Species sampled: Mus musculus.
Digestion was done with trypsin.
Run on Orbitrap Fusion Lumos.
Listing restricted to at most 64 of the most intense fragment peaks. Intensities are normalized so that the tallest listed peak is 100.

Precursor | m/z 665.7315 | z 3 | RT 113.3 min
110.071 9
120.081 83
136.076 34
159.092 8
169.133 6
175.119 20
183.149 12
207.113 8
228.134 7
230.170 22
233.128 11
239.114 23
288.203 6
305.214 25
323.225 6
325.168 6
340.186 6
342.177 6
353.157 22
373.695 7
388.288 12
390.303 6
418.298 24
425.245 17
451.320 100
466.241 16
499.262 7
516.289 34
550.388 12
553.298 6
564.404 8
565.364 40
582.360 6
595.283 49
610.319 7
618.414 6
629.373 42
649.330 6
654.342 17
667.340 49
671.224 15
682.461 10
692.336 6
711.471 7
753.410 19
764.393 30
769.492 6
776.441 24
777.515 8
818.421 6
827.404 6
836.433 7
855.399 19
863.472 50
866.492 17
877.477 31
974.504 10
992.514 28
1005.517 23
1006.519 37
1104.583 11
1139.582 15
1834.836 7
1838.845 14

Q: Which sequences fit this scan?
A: [+304.2071]-SMSGPIEVLLVNK[+304.2071] (0.99)

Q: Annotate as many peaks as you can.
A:
y1 451.320
y2 565.364
y4 777.515
b3 610.319
b4 667.340
b5 764.393
b6 877.477
b7 1006.519
b4-H2O 649.330
int(PIE) 340.186
cleaved tag 305.214

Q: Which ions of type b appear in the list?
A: b3, b4, b5, b6 and b7.

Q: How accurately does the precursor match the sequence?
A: Against the calculated m/z of 665.7317, the error is -0.2 ppm.